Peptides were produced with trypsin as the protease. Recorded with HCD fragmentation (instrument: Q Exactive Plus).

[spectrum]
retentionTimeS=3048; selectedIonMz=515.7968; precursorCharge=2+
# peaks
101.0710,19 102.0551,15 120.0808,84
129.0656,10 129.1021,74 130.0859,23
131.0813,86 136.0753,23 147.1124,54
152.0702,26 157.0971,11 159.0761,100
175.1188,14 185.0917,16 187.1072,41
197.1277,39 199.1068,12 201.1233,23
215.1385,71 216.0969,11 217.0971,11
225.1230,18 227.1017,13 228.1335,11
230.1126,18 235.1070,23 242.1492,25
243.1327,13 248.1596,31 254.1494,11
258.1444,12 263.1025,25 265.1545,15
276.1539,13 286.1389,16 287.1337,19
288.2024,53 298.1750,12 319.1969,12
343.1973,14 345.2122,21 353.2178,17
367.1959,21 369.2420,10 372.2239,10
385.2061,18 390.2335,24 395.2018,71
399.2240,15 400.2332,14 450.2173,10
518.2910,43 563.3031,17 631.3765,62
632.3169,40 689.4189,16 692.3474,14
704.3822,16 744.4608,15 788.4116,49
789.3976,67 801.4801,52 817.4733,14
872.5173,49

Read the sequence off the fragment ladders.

Neutral mass 1029.579 Da (precursor m/z 515.7968, 2+).

y series read C-terminus first; origin at water plus a proton (19.018):
y1 147.1124: +128.0946 = K
y2 248.1596: +101.0472 = T
y3 319.1969: +71.0373 = A
y4 390.2335: +71.0366 = A
y5 518.2910: +128.0575 = Q
y6 631.3765: +113.0855 = L/I
y7 744.4608: +113.0843 = L/I
y8 801.4801: +57.0193 = G
y9 872.5173: +71.0372 = A
Between the last y ion and the whole peptide (MH+): 158.07 = possibly A + S, or G + T

b ions read from the N-terminal end; the starting point is a proton (1.007):
b2 159.0761: +158.0688 = possibly A + S, or G + T
b3 230.1126: +71.0365 = A
b4 287.1337: +57.0211 = G

Together the steps give [158.0688]AGLLQAATK, with each open stretch written as its mass. Read L as L or I.

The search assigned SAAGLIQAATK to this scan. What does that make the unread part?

158.0688: SA, 158.069 by calculation
Whole peptide: calculated 1029.582 Da, measured 1029.579.

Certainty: 99%
Ions assigned: 101.0710 = immonium Q, 129.1021 = y1-H2O+, 130.0859 = y1-NH3+, 131.0813 = a2+, 147.1124 = y1+, 159.0761 = b2+, 230.1126 = b3+, 242.1492 = int(AGL), 248.1596 = y2+, 287.1337 = b4+, 319.1969 = y3+, 372.2239 = y4-H2O+, 390.2335 = y4+, 518.2910 = y5+, 631.3765 = y6+, 744.4608 = y7+, 801.4801 = y8+, 872.5173 = y9+